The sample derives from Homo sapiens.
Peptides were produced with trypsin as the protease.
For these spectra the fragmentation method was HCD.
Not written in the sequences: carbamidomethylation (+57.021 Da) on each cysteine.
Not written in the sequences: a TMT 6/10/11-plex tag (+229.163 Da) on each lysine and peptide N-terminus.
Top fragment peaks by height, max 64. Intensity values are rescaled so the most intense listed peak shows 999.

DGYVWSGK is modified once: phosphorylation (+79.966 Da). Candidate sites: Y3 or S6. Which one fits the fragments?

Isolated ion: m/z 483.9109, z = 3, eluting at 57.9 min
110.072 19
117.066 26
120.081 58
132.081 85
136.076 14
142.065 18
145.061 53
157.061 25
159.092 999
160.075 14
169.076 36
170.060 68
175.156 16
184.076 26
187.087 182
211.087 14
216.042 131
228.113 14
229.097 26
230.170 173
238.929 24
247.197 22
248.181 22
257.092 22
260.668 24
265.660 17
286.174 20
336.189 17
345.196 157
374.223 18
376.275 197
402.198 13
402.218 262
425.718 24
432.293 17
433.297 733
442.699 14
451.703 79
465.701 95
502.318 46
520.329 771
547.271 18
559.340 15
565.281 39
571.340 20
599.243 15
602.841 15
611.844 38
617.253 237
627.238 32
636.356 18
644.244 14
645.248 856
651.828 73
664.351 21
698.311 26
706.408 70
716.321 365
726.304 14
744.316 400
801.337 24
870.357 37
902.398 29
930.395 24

Ion evidence (y3 at 520.329, b3 at 645.248 and b4 at 744.316) fits Y3, not S6. With the modification at Y3, the peptide reads DGY[+79.9663]VWSGK.

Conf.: very strong
What each peak is:
| m/z | ion |
|---|---|
| 117.066 | SG-CO internal |
| 136.076 | imm Y |
| 145.061 | SG internal |
| 159.092 | imm W |
| 216.042 | imm Y(ph) |
| 230.170 | whole tag |
| 260.668 | y3(2+) |
| 345.196 | b1 |
| 374.223 | a2 |
| 376.275 | y1 |
| 402.218 | b2 |
| 433.297 | y2 |
| 502.318 | y3-H2O |
| 520.329 | y3 |
| 617.253 | a3 |
| 627.238 | b3-H2O |
| 645.248 | b3 |
| 706.408 | y4 |
| 716.321 | a4 |
| 726.304 | b4-H2O |
| 744.316 | b4 |
| 902.398 | a5 |
| 930.395 | b5 |